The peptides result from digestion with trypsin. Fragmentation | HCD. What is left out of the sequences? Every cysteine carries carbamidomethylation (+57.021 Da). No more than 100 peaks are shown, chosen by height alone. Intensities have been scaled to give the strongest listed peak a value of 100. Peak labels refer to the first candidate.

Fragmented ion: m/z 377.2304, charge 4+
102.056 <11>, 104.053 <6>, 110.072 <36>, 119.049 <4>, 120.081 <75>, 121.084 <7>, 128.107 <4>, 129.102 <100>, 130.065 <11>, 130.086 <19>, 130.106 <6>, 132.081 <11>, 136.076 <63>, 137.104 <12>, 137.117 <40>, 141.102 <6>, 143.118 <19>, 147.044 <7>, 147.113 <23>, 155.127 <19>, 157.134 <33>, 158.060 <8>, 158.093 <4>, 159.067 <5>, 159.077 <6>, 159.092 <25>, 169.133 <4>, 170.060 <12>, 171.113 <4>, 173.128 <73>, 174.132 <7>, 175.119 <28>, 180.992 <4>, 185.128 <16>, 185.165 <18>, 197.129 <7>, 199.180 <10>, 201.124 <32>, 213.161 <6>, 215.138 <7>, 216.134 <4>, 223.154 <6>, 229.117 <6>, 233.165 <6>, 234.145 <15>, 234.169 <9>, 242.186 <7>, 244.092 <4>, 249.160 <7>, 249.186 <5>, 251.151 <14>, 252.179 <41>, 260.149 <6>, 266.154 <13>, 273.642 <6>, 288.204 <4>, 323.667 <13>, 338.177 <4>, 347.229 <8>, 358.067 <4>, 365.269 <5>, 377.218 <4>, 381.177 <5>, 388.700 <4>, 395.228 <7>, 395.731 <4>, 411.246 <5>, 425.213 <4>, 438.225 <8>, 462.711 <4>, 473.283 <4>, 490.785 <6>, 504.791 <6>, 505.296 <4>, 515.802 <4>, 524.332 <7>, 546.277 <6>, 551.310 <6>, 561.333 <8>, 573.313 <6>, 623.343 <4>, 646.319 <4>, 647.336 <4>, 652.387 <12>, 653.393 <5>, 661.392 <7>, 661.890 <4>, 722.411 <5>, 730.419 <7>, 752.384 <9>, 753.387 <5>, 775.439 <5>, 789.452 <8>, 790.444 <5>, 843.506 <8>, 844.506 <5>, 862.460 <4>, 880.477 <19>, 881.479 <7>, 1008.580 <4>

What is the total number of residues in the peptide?
Residue count: 13.

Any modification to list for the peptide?
No, nothing to report.

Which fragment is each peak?
Imm-E at 102.056, Imm-F at 120.081, Imm-F+i at 121.084, y1-H2O at 129.102, y1-NH3 at 130.086, y1-H2O+i at 130.106, y1 at 147.113, a2 at 157.134, b2 at 185.128, y2-H2O at 216.134, y2 at 234.145, b7³⁺ at 252.179, y3 at 347.229, y8²⁺ at 504.791, y8²⁺+i at 505.296, y9²⁺ at 561.333, y5 at 623.343, y11-H2O²⁺ at 652.387, y11²⁺ at 661.392, y11²⁺+i at 661.890, y6 at 752.384, y6+i at 753.387, y7-H2O at 862.460, y7 at 880.477, y7+i at 881.479, y8 at 1008.580

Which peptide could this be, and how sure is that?
ALSLLKKEFELSK
Confidence: very high, 99%

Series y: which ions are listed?
y1, y2, y3, y5, y6, y7, y8, y9 and y11.

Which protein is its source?
Lon protease homolog, mitochondrial (LONP1, P36776), residues 362 to 374.